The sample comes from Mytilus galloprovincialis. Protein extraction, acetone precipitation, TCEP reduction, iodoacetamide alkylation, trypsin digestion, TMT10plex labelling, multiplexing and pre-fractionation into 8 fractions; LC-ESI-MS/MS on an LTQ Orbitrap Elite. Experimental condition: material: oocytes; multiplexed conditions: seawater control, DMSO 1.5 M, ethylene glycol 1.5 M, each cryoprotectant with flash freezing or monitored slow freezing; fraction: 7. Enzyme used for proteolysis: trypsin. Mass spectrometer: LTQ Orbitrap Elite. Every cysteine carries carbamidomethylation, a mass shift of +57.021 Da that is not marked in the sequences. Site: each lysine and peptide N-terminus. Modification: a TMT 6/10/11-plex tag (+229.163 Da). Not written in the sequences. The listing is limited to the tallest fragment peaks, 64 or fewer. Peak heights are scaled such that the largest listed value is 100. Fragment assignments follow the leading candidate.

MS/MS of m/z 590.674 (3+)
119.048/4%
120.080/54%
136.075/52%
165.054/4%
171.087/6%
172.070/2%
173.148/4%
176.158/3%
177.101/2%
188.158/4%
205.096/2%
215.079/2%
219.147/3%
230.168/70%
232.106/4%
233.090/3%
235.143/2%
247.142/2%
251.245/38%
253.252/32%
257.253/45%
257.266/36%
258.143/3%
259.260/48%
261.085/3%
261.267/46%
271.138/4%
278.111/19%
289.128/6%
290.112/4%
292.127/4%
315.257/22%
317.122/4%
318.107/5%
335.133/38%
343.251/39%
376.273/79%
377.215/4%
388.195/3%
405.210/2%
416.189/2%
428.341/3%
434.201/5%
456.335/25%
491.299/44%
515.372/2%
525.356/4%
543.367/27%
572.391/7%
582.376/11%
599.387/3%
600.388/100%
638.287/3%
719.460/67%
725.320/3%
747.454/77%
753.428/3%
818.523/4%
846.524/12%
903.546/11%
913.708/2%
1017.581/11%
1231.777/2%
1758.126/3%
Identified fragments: {"y1+": 376.273, "y2+": 491.299, "y4+": 753.428, "y4++": 377.215, "b1+": 343.251, "b2+": 456.335, "b3+": 543.367, "b4+": 600.388, "b5+": 747.454, "b6+": 846.524, "b7+": 903.546, "b8+": 1017.581, "b3-H2O+": 525.356, "b4-H2O+": 582.376, "a1+": 315.257, "a2+": 428.341, "a3+": 515.372, "a4+": 572.391, "a5+": 719.460, "a6+": 818.523, "int. GN": 172.070, "int. GF-CO": 177.101, "int. GF": 205.096, "int. FV-CO": 219.147, "int. FV": 247.142, "int. LSG": 258.143, "int. VGN": 271.138, "int. NY": 278.111, "int. SGF": 292.127, "int. GNY": 335.133, "int. LSGF": 405.210, "int. VGNY": 434.201, "F immonium": 120.080, "Y immonium": 136.075, "whole tag": 230.168}
Suggested sequence: ILSGFVGNYVDK
Probability: 99%
Other contenders: none
Modifications: only the fixed ones; Chemical formula: C77[13C]8H134N16[15N]2O22; Theoretical neutral mass: 1769.0129 Da; Explained intensity: 72%; Protein: Mitochondrial carrier (MGAL_10B090747, A0A8B6CZS1); Position in protein: 77-88; Species: Mytilus galloprovincialis; Residues whose order the peaks leave open: Y9-V10